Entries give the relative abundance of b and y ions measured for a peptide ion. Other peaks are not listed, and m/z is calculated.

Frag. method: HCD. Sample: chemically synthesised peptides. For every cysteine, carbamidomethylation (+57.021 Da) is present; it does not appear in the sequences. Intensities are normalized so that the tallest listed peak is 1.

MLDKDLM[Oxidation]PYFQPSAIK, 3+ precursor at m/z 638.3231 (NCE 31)
147.113 <0.368> = y1+
245.132 <0.278> = b2+
260.197 <0.139> = y2+
322.192 <0.024> = y6++
331.234 <0.066> = y3+
358.686 <0.029> = b6++
360.159 <0.040> = b3+
418.266 <0.063> = y4+
432.204 <0.150> = b7++
480.730 <0.032> = b8++
515.319 <1.000> = y5+
525.785 <0.229> = y9++
599.302 <0.044> = y10++
603.281 <0.129> = b5+
643.377 <0.106> = y6+
716.365 <0.272> = b6+
777.405 <0.061> = y13++
790.446 <0.740> = y7+
834.919 <0.129> = y14++
863.400 <0.422> = b7+
891.461 <0.083> = y15++
953.509 <0.181> = y8+
1050.562 <0.896> = y9+
1123.516 <0.026> = b9+
1197.597 <0.036> = y10+

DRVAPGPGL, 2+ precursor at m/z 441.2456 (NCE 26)
132.102 <0.083> = y1+
189.123 <0.007> = y2+
221.624 <0.001> = b4++
270.150 <0.006> = b5++
272.135 <0.020> = b2+
286.176 <0.374> = y3+
298.661 <0.033> = b6++
343.198 <0.060> = y4+
347.188 <0.048> = b7++
371.204 <0.029> = b3+
375.698 <0.106> = b8++
440.250 <0.311> = y5+
442.241 <0.437> = b4+
511.287 <0.019> = y6+
539.294 <0.031> = b5+
596.315 <1.000> = b6+
693.368 <0.001> = b7+
750.389 <0.349> = b8+

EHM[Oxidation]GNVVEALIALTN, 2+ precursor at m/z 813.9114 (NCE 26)
133.061 <0.134> = y1+
234.108 <0.807> = y2+
267.109 <0.047> = b2+
347.193 <0.209> = y3+
414.144 <0.024> = b3+
418.230 <0.194> = y4+
456.698 <0.043> = b8++
492.216 <0.443> = b9++
531.314 <0.077> = y5+
548.758 <1.000> = b10++
585.209 <0.024> = b5+
605.300 <0.936> = b11++
640.819 <0.901> = b12++
684.277 <0.085> = b6+
697.361 <0.069> = b13++
747.885 <0.218> = b14++
783.345 <0.161> = b7+
912.388 <0.096> = b8+
983.425 <0.268> = b9+
1096.509 <0.547> = b10+
1209.593 <0.445> = b11+
1280.630 <0.432> = b12+
1393.714 <0.222> = b13+

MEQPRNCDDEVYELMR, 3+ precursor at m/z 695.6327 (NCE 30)
175.119 <0.124> = y1+
261.090 <0.247> = b2+
306.159 <0.061> = y2+
356.178 <0.060> = y5++
389.149 <0.120> = b3+
419.243 <0.127> = y3+
548.286 <0.241> = y4+
573.719 <0.086> = b9++
638.240 <0.164> = b10++
711.349 <0.779> = y5+
800.348 <0.022> = y12++
810.418 <0.243> = y6+
848.875 <1.000> = y13++
912.904 <0.590> = y14++
939.460 <0.130> = y7+
977.425 <0.409> = y15++
1031.403 <0.024> = b8+
1054.487 <0.077> = y8+
1146.430 <0.034> = b9+
1275.473 <0.141> = b10+
1374.541 <0.064> = b11+

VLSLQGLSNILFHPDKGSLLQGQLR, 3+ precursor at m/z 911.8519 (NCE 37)
175.119 <0.143> = y1+
213.160 <0.310> = b2+
288.203 <0.031> = y2+
300.192 <0.243> = b3+
598.356 <0.033> = b6+
601.342 <0.043> = y5+
656.373 <0.062> = y12++
714.426 <0.039> = y6+
724.902 <0.058> = y13++
854.978 <0.117> = y15++
911.520 <0.366> = y16++
914.542 <0.037> = y8+
968.542 <0.034> = y17++
971.563 <0.177> = y9+
1012.058 <0.202> = y18++
1068.600 <0.059> = y19++
1097.111 <0.419> = y20++
1099.658 <0.378> = y10+
1161.140 <0.173> = y21++
1214.685 <0.064> = y11+
1261.198 <0.123> = y23++
1311.738 <1.000> = y12+
1448.797 <0.269> = y13+
1595.865 <0.208> = y14+
1708.949 <0.050> = y15+

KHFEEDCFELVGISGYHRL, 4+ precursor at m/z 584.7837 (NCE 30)
132.102 <0.249> = y1+
213.135 <0.037> = y3++
266.161 <0.084> = b2+
271.640 <0.025> = b4++
288.203 <0.106> = y2+
323.177 <0.073> = y5++
334.522 <0.028> = y9+++
336.161 <0.034> = b5++
366.693 <0.438> = y6++
393.674 <0.198> = b6++
413.230 <0.065> = b3+
423.235 <0.114> = y7++
425.262 <0.205> = y3+
451.746 <0.663> = y8++
473.690 <0.191> = b7++
501.280 <0.657> = y9++
542.272 <0.081> = b4+
547.224 <0.156> = b8++
557.822 <0.373> = y10++
588.325 <0.092> = y4+
611.745 <0.426> = b9++
622.343 <0.313> = y11++
645.347 <0.319> = y5+
668.287 <0.208> = b10++
671.315 <0.069> = b5+
695.878 <0.139> = y12++
717.822 <0.062> = b11++
732.379 <1.000> = y6+
746.332 <0.070> = b12++
775.893 <0.055> = y13++
786.342 <0.121> = b6+
845.463 <0.101> = y7+
902.484 <0.542> = y8+
946.372 <0.245> = b7+
1001.553 <0.120> = y9+
1093.441 <0.074> = b8+
1222.483 <0.087> = b9+

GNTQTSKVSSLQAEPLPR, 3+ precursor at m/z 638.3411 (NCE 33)
172.072 <0.095> = b2+
175.119 <0.031> = y1+
241.658 <0.096> = y4++
272.172 <0.176> = y2+
273.119 <0.069> = b3+
385.256 <0.023> = y3+
401.178 <0.007> = b4+
405.727 <0.006> = y7++
482.309 <1.000> = y4+
502.226 <0.023> = b5+
552.288 <0.007> = b11++
589.258 <0.017> = b6+
611.351 <0.248> = y5+
616.318 <0.006> = b12++
662.883 <0.027> = y12++
682.388 <0.618> = y6+
706.399 <0.027> = y13++
717.353 <0.017> = b7+
756.923 <0.043> = y14++
810.447 <0.330> = y7+
816.421 <0.059> = b8+
820.952 <0.006> = y15++
871.476 <0.018> = y16++
903.453 <0.033> = b9+
923.531 <0.044> = y8+
990.485 <0.060> = b10+
1010.563 <0.060> = y9+
1097.595 <0.105> = y10+
1103.569 <0.038> = b11+
1196.663 <0.042> = y11+

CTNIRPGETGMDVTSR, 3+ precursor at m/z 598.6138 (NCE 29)
175.119 <0.097> = y1+
262.086 <0.151> = b2+
363.199 <0.107> = y3+
376.129 <0.029> = b3+
462.267 <0.183> = y4+
543.753 <0.076> = b10++
575.264 <0.096> = y11++
577.294 <0.298> = y5+
645.314 <0.070> = b5+
653.314 <0.217> = y12++
708.334 <0.063> = y6+
709.856 <0.188> = y13++
765.356 <0.193> = y7+
766.878 <1.000> = y14++
817.402 <0.313> = y15++
866.404 <0.071> = y8+
928.431 <0.077> = b8+
1086.500 <0.040> = b10+
1149.521 <0.036> = y11+

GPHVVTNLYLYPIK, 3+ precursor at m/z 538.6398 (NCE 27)
147.113 <0.170> = y1+
155.081 <0.046> = b2+
260.197 <0.052> = y2+
317.202 <0.044> = y5++
353.188 <0.072> = b7++
357.250 <0.731> = y3+
398.734 <0.162> = y6++
409.730 <0.177> = b8++
455.276 <0.039> = y7++
490.277 <0.093> = b5+
491.261 <0.103> = b9++
520.313 <0.627> = y4+
591.325 <0.060> = b6+
633.397 <1.000> = y5+
705.368 <0.561> = b7+
796.460 <0.897> = y6+
818.452 <0.635> = b8+
909.544 <0.081> = y7+
981.515 <0.146> = b9+